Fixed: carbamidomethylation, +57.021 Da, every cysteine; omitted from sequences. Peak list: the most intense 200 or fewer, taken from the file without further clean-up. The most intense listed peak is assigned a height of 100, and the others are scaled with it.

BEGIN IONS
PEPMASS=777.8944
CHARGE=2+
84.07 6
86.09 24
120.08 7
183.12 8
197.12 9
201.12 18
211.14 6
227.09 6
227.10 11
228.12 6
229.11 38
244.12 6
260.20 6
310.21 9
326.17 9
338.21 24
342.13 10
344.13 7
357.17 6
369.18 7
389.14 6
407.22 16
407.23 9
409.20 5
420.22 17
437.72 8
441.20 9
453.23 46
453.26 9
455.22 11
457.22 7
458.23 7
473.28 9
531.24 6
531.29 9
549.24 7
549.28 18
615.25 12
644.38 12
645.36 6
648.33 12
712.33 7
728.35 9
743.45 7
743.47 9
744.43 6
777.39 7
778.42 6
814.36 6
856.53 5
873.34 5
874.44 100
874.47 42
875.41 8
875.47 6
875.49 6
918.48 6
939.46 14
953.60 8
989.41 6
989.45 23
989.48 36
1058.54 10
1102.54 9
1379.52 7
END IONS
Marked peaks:
260.20  y2 +LK
420.22  y3 +C
549.28  y4 +E
648.33  y5 +V
874.44  y7 +PE
437.72  y7^2
989.45  y8 +D
1102.54  y9 +L
338.21  b3 +(-17.03)-QLL
453.23  b4 +D
989.48  b9-NH3
197.12  a2
310.21  a3
326.17  internal LDP
342.13  internal DPE
457.22  internal LDLD
Possible identities: {"(-17.03)-QLLDLDPEVECLK": "99%"}
Calculated mass: 1553.7647 Da; Precursor mass error: +6.1 ppm; Share of listed intensity explained: 42%; Cleavages seen: 8 of 12; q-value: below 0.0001; Protein: Golgi phosphoprotein 3 (GOLPH3, Q9H4A6); Residues: 270-282; Observed mass: 1553.774 Da; Order not fixed by the main ion series: Q1-L3, P7-E8, L12-K13

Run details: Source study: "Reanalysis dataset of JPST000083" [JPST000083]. The sample is from Homo sapiens. Sample conditions: strain: 414C2 induced pluripotent stem cell line; material: cells. Proteins were proteolysed with trypsin. The instrument used was TripleTOF 5600.